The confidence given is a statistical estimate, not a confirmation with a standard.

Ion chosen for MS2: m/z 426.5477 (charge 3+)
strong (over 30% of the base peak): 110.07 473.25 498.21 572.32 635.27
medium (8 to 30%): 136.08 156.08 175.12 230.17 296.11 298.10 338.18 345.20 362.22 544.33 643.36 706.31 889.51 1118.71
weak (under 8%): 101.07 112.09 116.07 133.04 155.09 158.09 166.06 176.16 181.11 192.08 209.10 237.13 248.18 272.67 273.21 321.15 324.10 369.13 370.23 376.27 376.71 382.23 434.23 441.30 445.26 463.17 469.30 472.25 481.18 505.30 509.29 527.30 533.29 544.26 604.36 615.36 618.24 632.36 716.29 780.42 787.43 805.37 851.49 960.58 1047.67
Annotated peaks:
* 175.12 = y1+ +R
* 338.18 = y2+ +Y
* 498.21 = y3+ +C[Carbamidomethyl]
* 635.27 = y4+ +H
* 706.31 = y5+ +A
* 805.37 = y6+ +V
* 345.20 = b1+ +[TMT6plex]-D
* 473.25 = b2+ +Q
* 572.32 = b3+ +V
* 643.36 = b4+ +A
* 780.42 = b5+ +H
* 158.09 = y1-NH3+
* 321.15 = y2-NH3+
* 481.18 = y3-NH3+
* 618.24 = y4-NH3+
* 445.26 = a2+
* 544.33 = a3+
* 615.36 = a4+
* 181.11 = int. AH-CO
* 209.10 = int. AH
* 296.11 = int. C[Carbamidomethyl]Y-CO
* 298.10 = int. HC[Carbamidomethyl]
* 324.10 = int. C[Carbamidomethyl]Y
* 369.13 = int. AHC[Carbamidomethyl]
* 101.07 = imm(Q)
* 110.07 = imm(H)
* 112.09 = imm(R-NH3)
* 133.04 = imm(C(cam))
* 136.08 = imm(Y)
* 230.17 = whole tag
Peptide call: [TMT6plex]-DQVAHC[Carbamidomethyl]YR
Est. probability: 99%
Also possible: none
PTMs: a TMT 6/10/11-plex tag on the N-terminus and carbamidomethylation on C6; Elemental formula: C51[13C]4H85N16[15N]O16S; Monoisotopic mass: 1276.6185 Da; Error: +2.1 ppm; Intensity explained: 78%; Bonds covered: 7 of 7; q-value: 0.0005; Protein match: NADH dehydrogenase [ubiquinone] 1 beta subcomplex subunit 10 (NEMVEDRAFT_v1g210238, A7SCQ9); Organism: Nematostella vectensis; Neutral mass: 1276.621 Da

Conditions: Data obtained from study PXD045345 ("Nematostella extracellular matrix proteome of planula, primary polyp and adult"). Organism: Nematostella vectensis. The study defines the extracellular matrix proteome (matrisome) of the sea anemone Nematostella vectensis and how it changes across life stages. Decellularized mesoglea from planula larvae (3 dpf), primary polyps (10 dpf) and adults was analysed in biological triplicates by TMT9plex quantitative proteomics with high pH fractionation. Sample details: material: decellularized mesoglea (extracellular matrix). The enzyme used for digestion was trypsin. MS used: Q Exactive.